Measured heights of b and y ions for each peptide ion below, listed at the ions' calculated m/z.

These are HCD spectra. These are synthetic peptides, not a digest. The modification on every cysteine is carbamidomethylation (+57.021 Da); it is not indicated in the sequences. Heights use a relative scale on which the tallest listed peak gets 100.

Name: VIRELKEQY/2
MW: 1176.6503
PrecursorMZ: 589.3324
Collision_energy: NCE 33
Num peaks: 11
182.081 100 y1
213.160 11 b2
310.140 53 y2
369.261 13 b3
370.245 12 b6²⁺
434.766 29 b7²⁺
498.303 24 b4
498.795 46 b8²⁺
567.277 7 y4
611.388 64 b5
739.482 85 b6

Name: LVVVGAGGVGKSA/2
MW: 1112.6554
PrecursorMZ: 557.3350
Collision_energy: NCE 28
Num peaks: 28
177.087 11 y2
213.160 100 b2
305.182 4 y3
312.228 69 b3
323.680 1 y8²⁺
352.190 1 y9²⁺
362.203 13 y4
401.725 5 y10²⁺
411.297 12 b4
451.259 15 y11²⁺
461.272 3 y5
468.318 3 b5
469.295 2 b11²⁺
500.793 1 y12²⁺
512.811 1 b12²⁺
518.293 7 y6
539.355 4 b6
575.315 26 y7
646.352 15 y8
653.398 4 b8
703.373 93 y9
752.466 4 b9
802.442 58 y10
809.488 2 b10
901.510 66 y11
937.583 2 b11
1000.579 4 y12
1024.615 1 b12

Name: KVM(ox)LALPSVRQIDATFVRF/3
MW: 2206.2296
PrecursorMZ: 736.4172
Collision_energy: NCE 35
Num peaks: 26
166.086 44 y1
228.171 19 b2
280.167 4 b5²⁺
322.187 5 y2
375.206 10 b3
488.290 4 b4
556.336 3 b10²⁺
559.327 7 b5
568.324 5 y4
626.844 4 y10²⁺
669.372 5 y5
672.411 12 b6
676.378 4 y11²⁺
719.894 5 y12²⁺
734.421 9 b13²⁺
740.409 62 y6
768.420 100 y13²⁺
824.962 52 y14²⁺
855.436 12 y7
860.481 84 y15²⁺
917.023 88 y16²⁺
943.532 5 b17²⁺
968.520 6 y8
990.540 40 y17²⁺
1040.075 18 y18²⁺
1096.579 4 y9

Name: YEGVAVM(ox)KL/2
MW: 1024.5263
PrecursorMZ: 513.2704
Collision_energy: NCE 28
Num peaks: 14
132.102 6 y1
260.197 13 y2
293.113 57 b2
350.135 25 b3
407.232 21 y3
449.203 4 b4
506.301 14 y4
520.240 2 b5
577.338 45 y5
619.309 1 b6
676.406 7 y6
733.428 100 y7
862.470 22 y8
894.439 2 b8

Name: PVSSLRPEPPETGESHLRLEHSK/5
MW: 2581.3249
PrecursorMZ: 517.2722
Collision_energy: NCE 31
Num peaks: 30
147.113 19 y1
197.128 25 b2
234.145 9 y2
284.160 4 b3
320.692 8 b6²⁺
369.219 5 b7²⁺
369.540 8 y9³⁺
371.204 7 y3
431.562 10 y11³⁺
433.740 100 b8²⁺
465.244 15 y12³⁺
482.267 91 b9²⁺
500.246 9 y4
508.258 16 y13³⁺
540.609 7 y14³⁺
553.807 26 y9²⁺
572.960 11 y15³⁺
595.314 18 b11²⁺
605.307 9 b17³⁺
613.330 8 y5
618.328 17 y10²⁺
646.839 66 y11²⁺
648.325 7 y17³⁺
697.363 73 y12²⁺
761.884 18 y13²⁺
767.065 6 y20³⁺
769.432 7 y6
796.075 7 y21³⁺
810.410 17 y14²⁺
866.473 14 b8

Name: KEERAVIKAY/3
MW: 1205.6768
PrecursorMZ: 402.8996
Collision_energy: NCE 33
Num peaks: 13
182.081 100 y1
247.652 2 y4²⁺
253.118 30 y2
357.201 5 b6²⁺
381.213 16 y3
410.756 3 y7²⁺
413.743 11 b7²⁺
475.277 13 y8²⁺
477.790 3 b8²⁺
513.309 9 b9²⁺
539.798 48 y9²⁺
713.394 13 b6
826.478 66 b7

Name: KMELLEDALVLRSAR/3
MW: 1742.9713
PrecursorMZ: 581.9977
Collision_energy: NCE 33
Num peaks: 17
175.119 11 y1
260.143 5 b2
333.188 3 y3
389.185 5 b3
443.285 42 y8²⁺
500.799 11 y9²⁺
502.269 3 b4
565.320 19 y10²⁺
615.353 2 b5
621.862 39 y11²⁺
678.404 45 y12²⁺
742.925 97 y13²⁺
808.445 100 y14²⁺
859.423 3 b7
885.563 2 y8
930.460 1 b8
1000.590 1 y9

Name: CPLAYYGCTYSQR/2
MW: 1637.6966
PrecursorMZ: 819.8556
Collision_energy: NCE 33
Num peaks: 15
175.119 22 y1
258.091 13 b2
371.175 100 b3
390.210 9 y3
442.212 46 b4
553.273 6 y4
605.275 9 b5
654.321 10 y5
739.840 5 y12²⁺
814.351 10 y6
871.373 59 y7
1034.436 69 y8
1197.499 86 y9
1268.536 56 y10
1381.620 20 y11

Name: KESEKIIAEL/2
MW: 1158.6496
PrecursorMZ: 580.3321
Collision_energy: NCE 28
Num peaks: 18
132.102 41 y1
258.145 12 b2
261.145 29 y2
332.182 30 y3
345.177 9 b3
414.745 19 b7²⁺
445.266 8 y4
450.263 15 b8²⁺
474.219 17 b4
514.785 100 b9²⁺
602.314 27 b5
686.445 10 y6
715.398 44 b6
828.483 91 b7
899.520 89 b8
902.519 48 y8
1028.562 45 b9
1031.562 45 y9

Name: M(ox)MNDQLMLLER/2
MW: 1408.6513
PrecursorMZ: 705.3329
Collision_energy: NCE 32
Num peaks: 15
175.119 33 y1
279.083 43 b2
304.162 32 y2
393.126 16 b3
417.246 49 y3
508.153 15 b4
530.330 56 y4
636.212 6 b5
661.370 89 y5
749.296 4 b6
774.454 67 y6
902.513 50 y7
1017.540 62 y8
1131.583 100 y9
1262.623 16 y10

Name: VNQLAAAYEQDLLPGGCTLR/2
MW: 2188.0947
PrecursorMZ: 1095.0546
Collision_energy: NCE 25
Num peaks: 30
175.119 2 y1
214.119 2 b2
288.203 1 y2
342.177 10 b3
389.251 2 y3
455.261 5 b4
526.298 6 b5
549.281 1 y4
597.336 7 b6
606.303 1 y5
663.324 3 y6
668.373 9 b7
760.377 100 y7
761.372 34 y13²⁺
831.436 5 b8
873.461 15 y8
960.479 3 b9
986.545 6 y9
1088.537 2 b10
1101.572 6 y10
1203.564 3 b11
1229.631 7 y11
1316.648 7 b12
1358.673 10 y12
1429.732 9 b13
1521.737 13 y13
1592.774 8 y14
1663.811 7 y15
1734.848 4 y16
1847.932 1 y17

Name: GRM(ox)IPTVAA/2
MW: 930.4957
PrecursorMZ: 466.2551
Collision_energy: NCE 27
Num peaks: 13
161.092 70 y2
260.160 5 y3
286.155 4 b5²⁺
336.679 12 b6²⁺
361.165 1 b3
386.213 38 b7²⁺
421.731 34 b8²⁺
458.261 8 y5
474.249 17 b4
571.302 1 b5
672.350 48 b6
771.418 100 b7
842.455 9 b8